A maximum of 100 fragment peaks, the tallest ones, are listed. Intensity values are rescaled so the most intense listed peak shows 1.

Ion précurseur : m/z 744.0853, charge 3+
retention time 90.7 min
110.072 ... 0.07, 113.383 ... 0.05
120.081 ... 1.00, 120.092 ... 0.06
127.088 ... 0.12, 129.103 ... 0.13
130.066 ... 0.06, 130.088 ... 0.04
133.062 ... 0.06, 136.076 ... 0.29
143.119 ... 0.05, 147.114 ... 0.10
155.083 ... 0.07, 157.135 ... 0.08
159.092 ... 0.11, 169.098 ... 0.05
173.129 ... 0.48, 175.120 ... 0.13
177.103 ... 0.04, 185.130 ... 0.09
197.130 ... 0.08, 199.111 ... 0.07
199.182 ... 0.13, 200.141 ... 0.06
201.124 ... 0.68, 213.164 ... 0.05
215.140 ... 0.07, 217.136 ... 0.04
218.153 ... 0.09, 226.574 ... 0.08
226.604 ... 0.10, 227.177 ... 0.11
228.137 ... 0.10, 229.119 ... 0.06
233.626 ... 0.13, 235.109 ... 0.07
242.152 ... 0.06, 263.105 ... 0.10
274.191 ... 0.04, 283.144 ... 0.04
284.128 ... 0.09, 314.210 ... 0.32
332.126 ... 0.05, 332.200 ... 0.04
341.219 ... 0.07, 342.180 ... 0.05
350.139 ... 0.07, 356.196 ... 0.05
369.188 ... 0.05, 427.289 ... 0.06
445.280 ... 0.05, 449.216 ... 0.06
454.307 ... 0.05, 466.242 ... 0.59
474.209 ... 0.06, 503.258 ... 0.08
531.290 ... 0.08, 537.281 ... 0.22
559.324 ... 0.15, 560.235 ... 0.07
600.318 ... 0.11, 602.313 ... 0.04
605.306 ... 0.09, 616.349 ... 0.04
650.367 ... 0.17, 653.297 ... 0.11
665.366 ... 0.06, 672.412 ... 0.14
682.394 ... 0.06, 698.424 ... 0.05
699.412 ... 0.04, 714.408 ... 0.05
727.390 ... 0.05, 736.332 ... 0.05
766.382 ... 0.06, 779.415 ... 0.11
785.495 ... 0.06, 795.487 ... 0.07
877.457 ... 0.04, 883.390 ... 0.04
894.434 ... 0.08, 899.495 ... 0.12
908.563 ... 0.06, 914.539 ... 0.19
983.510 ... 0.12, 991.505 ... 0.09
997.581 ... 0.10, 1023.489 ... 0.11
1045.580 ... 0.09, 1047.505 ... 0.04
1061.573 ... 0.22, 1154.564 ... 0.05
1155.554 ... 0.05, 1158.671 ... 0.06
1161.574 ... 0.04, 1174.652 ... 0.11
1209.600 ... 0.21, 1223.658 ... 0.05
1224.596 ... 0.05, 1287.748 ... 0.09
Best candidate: GALNVGAVLILPEGFELAPPD[Dehydrated]R
Match probability: 0.85
Next best: -
Monoisotopic mass: 2229.2158 Da
Error: +8.2 ppm
Explained intensity: 33%
Precursor neutral mass: 2229.234 Da
Residues the ladder does not order: G1-L3, V5-V8, P12-E13, G14-F15, P20-D21
Interpreted peaks: y1 175.120; y3 369.188; y4 466.242; y4^2 233.626; y5 537.281; y6 650.367; y7 779.415; y9 983.510; y11 1209.600; y11^2 605.306; b3 242.152; b4 356.196; b8 682.394; b9 795.487; b10 908.563; y4-17 449.216; b8-17 665.366; b14-17 1287.748; VGA internal 228.137; PEG internal 284.128; GAVL internal 341.219; NVGA internal 342.180; immonium F 120.081

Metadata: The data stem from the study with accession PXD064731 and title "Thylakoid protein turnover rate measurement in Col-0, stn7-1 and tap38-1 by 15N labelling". Biological source: Arabidopsis thaliana. Sample details: strain: Col-0; genotype: wild type; treatment: 15N metabolic labelling. Digest: trypsin. Fragmentation was carried out by HCD, with Orbitrap Exploris 240 as the instrument.